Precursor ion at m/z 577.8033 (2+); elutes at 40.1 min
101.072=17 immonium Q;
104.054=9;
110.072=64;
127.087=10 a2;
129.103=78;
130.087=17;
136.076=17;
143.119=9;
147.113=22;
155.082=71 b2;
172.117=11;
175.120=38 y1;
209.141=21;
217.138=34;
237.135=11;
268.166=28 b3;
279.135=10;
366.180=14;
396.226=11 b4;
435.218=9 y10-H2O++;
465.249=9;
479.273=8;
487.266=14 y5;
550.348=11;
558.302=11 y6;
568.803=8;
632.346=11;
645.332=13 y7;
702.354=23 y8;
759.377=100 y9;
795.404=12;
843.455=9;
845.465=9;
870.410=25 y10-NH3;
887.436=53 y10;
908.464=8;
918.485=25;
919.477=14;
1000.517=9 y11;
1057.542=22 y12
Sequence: PGLQGGSAGSPAR
P(correct): 99%
Modifications: none
Formula: C47H79N17O17
Calculated mass: 1153.5840 Da
Precursor error: +7.0 ppm
Share of listed intensity explained: 51%
Bonds covered: 9 of 12
From protein: Filamin-A (FLNA, P21333)
Location: 1075-1087
Organism: Homo sapiens
Observed mass: 1153.592 Da

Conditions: This sample is of Homo sapiens origin. Experimental condition: material: cell line; strain: IOSE397. The method of fragmentation was HCD.